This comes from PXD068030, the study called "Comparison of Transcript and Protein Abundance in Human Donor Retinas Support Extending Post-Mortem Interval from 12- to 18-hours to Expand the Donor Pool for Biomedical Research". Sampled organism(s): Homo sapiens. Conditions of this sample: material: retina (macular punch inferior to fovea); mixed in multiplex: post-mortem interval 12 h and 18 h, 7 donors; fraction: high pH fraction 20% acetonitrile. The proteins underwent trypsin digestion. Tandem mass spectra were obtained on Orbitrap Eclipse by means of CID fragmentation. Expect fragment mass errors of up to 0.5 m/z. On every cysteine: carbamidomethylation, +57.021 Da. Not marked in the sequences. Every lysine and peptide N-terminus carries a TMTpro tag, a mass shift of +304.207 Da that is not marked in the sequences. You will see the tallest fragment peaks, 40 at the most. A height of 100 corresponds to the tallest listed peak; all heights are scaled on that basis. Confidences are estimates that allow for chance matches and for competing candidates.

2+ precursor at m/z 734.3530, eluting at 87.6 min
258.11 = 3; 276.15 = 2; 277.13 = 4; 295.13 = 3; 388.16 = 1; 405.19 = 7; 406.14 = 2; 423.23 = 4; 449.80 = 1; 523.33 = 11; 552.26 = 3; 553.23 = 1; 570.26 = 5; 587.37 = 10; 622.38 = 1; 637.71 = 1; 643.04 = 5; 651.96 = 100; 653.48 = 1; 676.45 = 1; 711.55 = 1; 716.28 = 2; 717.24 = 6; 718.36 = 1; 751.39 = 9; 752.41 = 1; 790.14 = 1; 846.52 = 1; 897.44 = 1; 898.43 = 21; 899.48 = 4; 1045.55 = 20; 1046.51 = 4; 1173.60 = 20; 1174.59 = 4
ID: TDTEFFQEF
Conf.: high, 99%
Alternative assignments: nothing close
Precursor error: +1.7 ppm | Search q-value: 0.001 | Precursor neutral mass: 1466.691 Da
Assignments:
| m/z | ion |
|---|---|
| 277.13 | y2-H2O |
| 295.13 | y2 |
| 405.19 | y3-H2O |
| 423.23 | y3 |
| 552.26 | y4-H2O |
| 570.26 | y4 |
| 622.38 | b3 |
| 717.24 | y5 |
| 718.36 | y5 13C |
| 751.39 | b4 |
| 752.41 | b4 13C |
| 898.43 | b5 |
| 899.48 | b5 13C |
| 1045.55 | b6 |
| 1046.51 | b6 13C |
| 1173.60 | b7 |
| 1174.59 | b7 13C |